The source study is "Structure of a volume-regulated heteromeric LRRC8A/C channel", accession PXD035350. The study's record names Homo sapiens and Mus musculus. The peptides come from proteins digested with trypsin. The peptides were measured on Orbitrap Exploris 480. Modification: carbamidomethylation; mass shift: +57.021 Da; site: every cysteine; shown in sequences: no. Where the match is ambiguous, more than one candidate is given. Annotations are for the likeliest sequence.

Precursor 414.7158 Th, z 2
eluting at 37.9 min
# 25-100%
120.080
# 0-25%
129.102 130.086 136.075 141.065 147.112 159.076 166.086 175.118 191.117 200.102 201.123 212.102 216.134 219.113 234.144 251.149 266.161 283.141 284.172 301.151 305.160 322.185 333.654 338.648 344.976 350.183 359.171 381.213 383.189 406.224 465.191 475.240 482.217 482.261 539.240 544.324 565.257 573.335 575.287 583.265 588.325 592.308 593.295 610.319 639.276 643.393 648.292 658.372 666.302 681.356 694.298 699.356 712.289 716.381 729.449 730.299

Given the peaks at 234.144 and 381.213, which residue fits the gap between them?
That is a gap of 147.069, so it matches phenylalanine (F) (residue mass 147.068).

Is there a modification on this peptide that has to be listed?
None.

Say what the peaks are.
Imm-F	120.08
y1-H2O	129.10
y1-NH3	130.09
y1	147.11
a2	191.12
int AQ	200.10
y2-H2O	216.13
b2	219.11
y2	234.14
int AQT-H2O	283.14
int AQT	301.15
y3	381.21
y4	482.26
y5-H2O	592.31
y5-NH3	593.30
y5	610.32
y6	681.36

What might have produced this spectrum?
#1 FAQTFSK (secure)

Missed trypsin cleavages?
There are none.

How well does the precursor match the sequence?
The calculated m/z is 414.7162, so the error is -0.9 ppm.

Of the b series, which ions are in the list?
b2.